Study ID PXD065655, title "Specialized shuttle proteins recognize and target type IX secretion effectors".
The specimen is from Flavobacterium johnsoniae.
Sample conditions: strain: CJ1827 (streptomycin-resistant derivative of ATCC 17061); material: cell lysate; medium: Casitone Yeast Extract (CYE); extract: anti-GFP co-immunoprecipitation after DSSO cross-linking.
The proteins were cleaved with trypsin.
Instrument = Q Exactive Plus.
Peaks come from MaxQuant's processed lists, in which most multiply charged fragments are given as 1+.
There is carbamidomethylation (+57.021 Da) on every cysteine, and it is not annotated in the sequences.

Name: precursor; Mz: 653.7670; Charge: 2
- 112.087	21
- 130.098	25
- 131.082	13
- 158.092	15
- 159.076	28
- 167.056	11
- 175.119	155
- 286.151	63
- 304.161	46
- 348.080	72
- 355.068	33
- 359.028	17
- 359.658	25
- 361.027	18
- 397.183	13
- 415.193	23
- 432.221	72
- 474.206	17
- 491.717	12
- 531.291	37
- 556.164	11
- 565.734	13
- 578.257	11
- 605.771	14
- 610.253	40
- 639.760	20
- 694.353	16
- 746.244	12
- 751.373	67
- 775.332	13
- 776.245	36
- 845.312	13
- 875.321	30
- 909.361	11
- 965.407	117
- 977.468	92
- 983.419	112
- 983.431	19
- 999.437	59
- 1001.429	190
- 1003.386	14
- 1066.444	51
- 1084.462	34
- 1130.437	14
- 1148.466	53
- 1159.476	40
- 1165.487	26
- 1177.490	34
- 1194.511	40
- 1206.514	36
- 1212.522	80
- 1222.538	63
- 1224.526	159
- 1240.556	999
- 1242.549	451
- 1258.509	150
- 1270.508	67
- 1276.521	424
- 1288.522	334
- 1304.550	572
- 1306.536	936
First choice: SAM[Oxidation]PEGYVQER with an aluminium ion in place of three protons (+23.958 Da) (unlocalised)
ID confidence: strong
Source protein: Green fluorescent protein (GFP, P42212)
Organism: Aequorea victoria
Neutral mass: 1305.519 Da
Fragment ions:
- imm. R-NH3, 112.087
- a2, 131.082
- y1-NH3, 158.092
- b2, 159.076
- y1, 175.119
- y2-H2O, 286.151
- y2, 304.161
- y3-NH3, 415.193
- y3, 432.221
- y4, 531.291
- b5, 556.164
- y9-H2O++, 565.734
- y10-CH4SO++, 578.257
- y10++, 610.253
- y5, 694.353
- y6, 751.373
- b7, 776.245
- b8, 875.321
- y8-H2O, 983.419
- y8, 1001.429
- b9, 1003.386
- y9-CH4SO, 1084.462
- y9, 1148.466
- prec, 1306.536